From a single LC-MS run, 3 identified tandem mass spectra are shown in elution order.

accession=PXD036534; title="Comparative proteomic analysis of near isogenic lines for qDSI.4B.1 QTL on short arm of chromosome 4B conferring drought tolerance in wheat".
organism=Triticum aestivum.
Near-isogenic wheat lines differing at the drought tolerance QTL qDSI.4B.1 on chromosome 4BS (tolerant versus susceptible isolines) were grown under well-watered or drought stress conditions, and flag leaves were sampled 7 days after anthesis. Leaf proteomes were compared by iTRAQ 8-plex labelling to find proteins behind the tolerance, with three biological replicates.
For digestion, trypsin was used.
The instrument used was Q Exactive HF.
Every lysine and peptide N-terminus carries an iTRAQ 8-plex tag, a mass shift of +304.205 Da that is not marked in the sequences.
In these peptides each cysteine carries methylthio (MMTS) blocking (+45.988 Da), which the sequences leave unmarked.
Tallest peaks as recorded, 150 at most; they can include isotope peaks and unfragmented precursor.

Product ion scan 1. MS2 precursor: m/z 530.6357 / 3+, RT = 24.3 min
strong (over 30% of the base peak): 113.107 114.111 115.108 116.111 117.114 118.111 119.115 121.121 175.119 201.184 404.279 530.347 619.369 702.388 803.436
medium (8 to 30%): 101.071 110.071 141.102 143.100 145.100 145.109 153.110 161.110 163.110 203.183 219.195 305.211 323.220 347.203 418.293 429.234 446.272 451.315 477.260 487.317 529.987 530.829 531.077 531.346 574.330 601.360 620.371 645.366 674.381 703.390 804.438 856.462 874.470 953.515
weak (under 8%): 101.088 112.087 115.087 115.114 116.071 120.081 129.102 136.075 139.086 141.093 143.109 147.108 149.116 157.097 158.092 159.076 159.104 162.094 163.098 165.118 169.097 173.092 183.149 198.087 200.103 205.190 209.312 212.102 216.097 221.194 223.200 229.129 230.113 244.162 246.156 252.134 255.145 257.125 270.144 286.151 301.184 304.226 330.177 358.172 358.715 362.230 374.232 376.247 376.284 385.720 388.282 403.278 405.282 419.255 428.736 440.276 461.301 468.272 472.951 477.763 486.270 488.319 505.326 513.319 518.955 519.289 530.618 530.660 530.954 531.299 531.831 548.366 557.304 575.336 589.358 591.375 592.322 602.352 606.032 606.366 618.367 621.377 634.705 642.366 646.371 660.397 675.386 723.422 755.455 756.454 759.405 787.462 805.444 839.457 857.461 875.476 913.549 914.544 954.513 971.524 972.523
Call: VTNPATGAQVTAR
Confidence: 99%
Ions assigned: {"175.119": "y1", "246.156": "y2", "347.203": "y3", "446.272": "y4", "574.330": "y5", "645.366": "y6", "702.388": "y7", "803.436": "y8", "874.470": "y9", "971.524": "y10", "486.270": "y10 2+", "404.279": "b1", "505.326": "b2", "619.369": "b3", "787.462": "b5", "158.092": "y1-NH3", "229.129": "y2-NH3", "330.177": "y3-NH3", "557.304": "y5-NH3", "856.462": "y9-H2O", "428.736": "y9-H2O 2+", "953.515": "y10-H2O", "477.260": "y10-H2O 2+", "487.317": "b2-H2O", "601.360": "b3-H2O", "376.284": "a1", "591.375": "a3", "141.102": "internal PA-CO", "159.076": "internal TG", "169.097": "internal PA", "173.092": "internal AT", "198.087": "internal TN-H2O", "200.103": "internal AQ", "212.102": "internal NP", "216.097": "internal TN", "230.113": "internal ATG", "252.134": "internal PAT-H2O", "257.125": "internal GAQ", "270.144": "internal PAT", "358.172": "internal TGAQ", "101.071": "imm(Q)", "112.087": "imm(R-NH3)", "305.211": "cleaved tag", "113.107": "tag reporter", "114.111": "tag reporter", "115.108": "tag reporter", "115.114": "tag reporter", "116.111": "tag reporter", "117.114": "tag reporter", "118.111": "tag reporter", "119.115": "tag reporter", "121.121": "tag reporter", "405.282": "b1 isotope", "477.763": "y10-H2O 2+ isotope", "488.319": "b2-H2O isotope", "575.336": "y5 isotope", "620.371": "b3 isotope", "621.377": "b3 2nd isotope", "646.371": "y6 isotope", "703.390": "y7 isotope", "804.438": "y8 isotope", "805.444": "y8 2nd isotope", "857.461": "y9-H2O isotope", "875.476": "y9 isotope", "954.513": "y10-H2O isotope", "972.523": "y10 isotope"}

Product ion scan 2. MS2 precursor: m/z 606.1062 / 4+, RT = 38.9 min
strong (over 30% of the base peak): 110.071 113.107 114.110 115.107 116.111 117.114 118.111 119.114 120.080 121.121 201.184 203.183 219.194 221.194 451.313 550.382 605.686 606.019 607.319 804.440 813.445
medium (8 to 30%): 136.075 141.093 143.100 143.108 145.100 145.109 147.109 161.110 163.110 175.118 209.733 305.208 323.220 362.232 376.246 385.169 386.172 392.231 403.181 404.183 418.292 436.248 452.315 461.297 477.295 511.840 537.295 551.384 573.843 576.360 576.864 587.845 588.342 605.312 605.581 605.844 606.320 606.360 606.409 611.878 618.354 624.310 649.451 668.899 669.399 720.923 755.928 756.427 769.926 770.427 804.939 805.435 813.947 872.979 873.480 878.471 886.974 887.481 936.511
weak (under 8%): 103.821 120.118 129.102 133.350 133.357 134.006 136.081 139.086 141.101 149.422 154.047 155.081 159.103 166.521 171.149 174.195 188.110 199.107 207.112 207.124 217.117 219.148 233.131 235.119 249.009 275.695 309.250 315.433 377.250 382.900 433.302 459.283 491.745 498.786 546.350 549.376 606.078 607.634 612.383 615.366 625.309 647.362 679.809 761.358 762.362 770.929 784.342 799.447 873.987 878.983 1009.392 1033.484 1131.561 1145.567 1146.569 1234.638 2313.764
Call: ATIKEANSDSFVVK
Confidence: 99%
Ions assigned: {"451.313": "y1", "550.382": "y2", "275.695": "y2 2+", "649.451": "y3", "376.246": "b1", "477.295": "b2", "511.840": "b4 2+", "576.360": "b5 2+", "611.878": "b6 2+", "668.899": "b7 2+", "769.926": "b9 2+", "813.445": "b10 2+", "886.974": "b11 2+", "936.511": "b12 2+", "433.302": "y1-H2O", "459.283": "b2-H2O", "804.440": "b10-H2O 2+", "878.471": "b11-NH3 2+", "305.208": "cleaved tag", "113.107": "tag reporter", "114.110": "tag reporter", "115.107": "tag reporter", "116.111": "tag reporter", "117.114": "tag reporter", "118.111": "tag reporter", "119.114": "tag reporter", "120.118": "tag reporter", "121.121": "tag reporter", "377.250": "b1 isotope", "452.315": "y1 isotope", "551.384": "y2 isotope", "576.864": "b5 2+ isotope", "612.383": "b6 2+ isotope", "669.399": "b7 2+ isotope", "770.427": "b9 2+ isotope", "770.929": "b9 2+ 2nd isotope", "804.939": "b10-H2O 2+ isotope", "805.435": "b10-H2O 2+ 2nd isotope", "813.947": "b10 2+ isotope", "887.481": "b11 2+ isotope"}

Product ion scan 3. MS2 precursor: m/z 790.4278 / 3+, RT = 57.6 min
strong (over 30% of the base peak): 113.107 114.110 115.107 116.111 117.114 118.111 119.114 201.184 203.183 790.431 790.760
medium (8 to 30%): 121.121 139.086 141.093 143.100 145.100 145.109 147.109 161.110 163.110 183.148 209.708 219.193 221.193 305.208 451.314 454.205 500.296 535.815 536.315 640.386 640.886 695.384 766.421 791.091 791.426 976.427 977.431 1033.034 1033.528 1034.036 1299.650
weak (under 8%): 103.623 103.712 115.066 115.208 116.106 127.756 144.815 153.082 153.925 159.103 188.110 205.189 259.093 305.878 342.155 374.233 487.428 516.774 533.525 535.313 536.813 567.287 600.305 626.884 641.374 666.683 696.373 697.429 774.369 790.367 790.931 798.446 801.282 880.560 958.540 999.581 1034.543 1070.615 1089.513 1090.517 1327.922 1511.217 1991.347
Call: CLKAPILSDSSCK
Confidence: 99%
Ions assigned: {"451.314": "y1", "600.305": "y2", "774.369": "y4", "976.427": "y6", "1089.513": "y7", "1299.650": "y9", "958.540": "y12 2+", "454.205": "b1", "567.287": "b2", "999.581": "b3", "500.296": "b3 2+", "1070.615": "b4", "535.815": "b4 2+", "697.429": "b7 2+", "798.446": "b9 2+", "305.208": "cleaved tag", "113.107": "tag reporter", "114.110": "tag reporter", "115.107": "tag reporter", "116.106": "tag reporter", "116.111": "tag reporter", "117.114": "tag reporter", "118.111": "tag reporter", "119.114": "tag reporter", "121.121": "tag reporter", "536.315": "b4 2+ isotope", "536.813": "b4 2+ 2nd isotope", "977.431": "y6 isotope", "1090.517": "y7 isotope"}